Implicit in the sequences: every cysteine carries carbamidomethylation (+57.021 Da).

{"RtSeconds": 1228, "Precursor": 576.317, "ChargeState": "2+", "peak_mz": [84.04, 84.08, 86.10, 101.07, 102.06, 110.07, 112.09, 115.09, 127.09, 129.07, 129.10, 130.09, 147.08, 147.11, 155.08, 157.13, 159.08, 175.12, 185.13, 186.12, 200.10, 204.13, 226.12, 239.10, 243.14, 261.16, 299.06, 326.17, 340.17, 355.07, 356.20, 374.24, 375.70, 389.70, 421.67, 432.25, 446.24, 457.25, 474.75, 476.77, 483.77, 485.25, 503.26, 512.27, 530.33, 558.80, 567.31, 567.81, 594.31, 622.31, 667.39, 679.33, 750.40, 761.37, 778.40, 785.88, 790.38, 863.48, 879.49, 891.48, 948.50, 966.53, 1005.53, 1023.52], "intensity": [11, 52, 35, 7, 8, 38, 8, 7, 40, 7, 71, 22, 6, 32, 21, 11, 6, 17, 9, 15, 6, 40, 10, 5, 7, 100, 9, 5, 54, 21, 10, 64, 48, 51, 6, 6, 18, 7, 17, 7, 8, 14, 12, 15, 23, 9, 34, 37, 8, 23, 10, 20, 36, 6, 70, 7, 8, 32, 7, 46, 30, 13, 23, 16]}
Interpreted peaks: 147.11 [y1 +K] | 204.13 [y2 +G] | 261.16 [y3 +G] | 374.24 [y4 +L] | 530.33 [y6 +GV] | 667.39 [y7 +H] | 476.77 [y9^2+ +RE] | 200.10 [b2 +AQ] | 356.20 [b3 +R] | 485.25 [b4 +E] | 622.31 [b5 +H] | 679.33 [b6 +G] | 340.17 [b6^2+] | 778.40 [b7 +V] | 389.70 [b7^2+] | 891.48 [b8 +L] | 446.24 [b8^2+] | 948.50 [b9 +G] | 474.75 [b9^2+] | 1005.53 [b10 +G] | 503.26 [b10^2+] | 129.10 [y1-18] | 130.09 [y1-17] | 186.12 [y2-18] | 243.14 [y3-18] | 761.37 [b7-17] | 457.25 [a4] | 594.31 [a5] | 750.40 [a7] | 863.48 [a8] | 567.31 [p-18^2+] | 567.81 [p-17^2+] | 84.04 [imm. E-18] | 84.08 [imm. K-17] | 86.10 [imm. L/I] | 101.07 [imm. Q] | 102.06 [imm. E] | 110.07 [imm. H] | 112.09 [imm. R-17]
Best match: AQREHGVLGGK
Posterior probability: 0.99
From protein: Putative hydrolase DDAH2 (DDAH2, O95865) | Protein positions: 41-51 | Neutral mass: 1150.619 Da | Order taken from the database: A1-Q2

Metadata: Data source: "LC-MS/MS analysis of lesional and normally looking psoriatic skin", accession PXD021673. Organism of origin: Homo sapiens. Recorded for this sample: material: healthy skin; clinical group: healthy volunteer. The protease used was trypsin. Run on Q Exactive, fragmented with HCD.